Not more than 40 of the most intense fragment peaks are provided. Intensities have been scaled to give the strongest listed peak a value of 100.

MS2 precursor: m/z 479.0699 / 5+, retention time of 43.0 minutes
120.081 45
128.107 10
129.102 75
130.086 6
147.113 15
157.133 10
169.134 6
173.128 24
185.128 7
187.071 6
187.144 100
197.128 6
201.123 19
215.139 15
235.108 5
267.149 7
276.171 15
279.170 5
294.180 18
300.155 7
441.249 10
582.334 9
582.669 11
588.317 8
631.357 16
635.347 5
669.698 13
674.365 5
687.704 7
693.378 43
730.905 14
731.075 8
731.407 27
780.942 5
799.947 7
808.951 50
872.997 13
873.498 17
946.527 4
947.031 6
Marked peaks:
ion	m/z
y1	147.113
y2	294.180
y3	441.249
y4	588.317
y10(2+)	674.365
y11(2+)	730.905
y13(2+)	808.951
y14(2+)	872.997
y14(3+)	582.334
y15(2+)	946.527
y15(3+)	631.357
y16(3+)	669.698
y17(3+)	693.378
y18(3+)	731.075
b2	201.123
y1-H2O	129.102
y1-NH3	130.086
y2-H2O	276.171
y13-H2O(2+)	799.947
a2	173.128
int. LA-CO	157.133
int. LA	185.128
int. AD	187.071
int. TL-CO	187.144
int. TL-H2O	197.128
int. TL	215.139
int. LAD	300.155
immonium F	120.081
y14(3+) M+1	582.669
y14(2+) M+1	873.498
y15(2+) M+1	947.031
Putative IDs:
* VTLADFKGVLQRPSYKFFFK (99%)
PTMs: none | Monoisotopic mass: 2390.3151 Da | Error: -0.8 ppm | Backbone bonds with an ion: 12 of 19 | Neutral mass: 2390.313 Da | Order not shown by the fragments: V1-T2, G8-V9, Q11-K16

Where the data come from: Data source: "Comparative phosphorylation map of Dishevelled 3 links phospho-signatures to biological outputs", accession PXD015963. The sample under study is from Homo sapiens. The sample: strain: HEK293T; material: cells, anti-FLAG immunoprecipitate (DVL3 gel band); genotype: FLAG-DVL3 overexpression; treatment: PLK1 co-expression; extract: unenriched digest. Digestion was done with trypsin. Measured on LTQ Orbitrap Elite (HCD).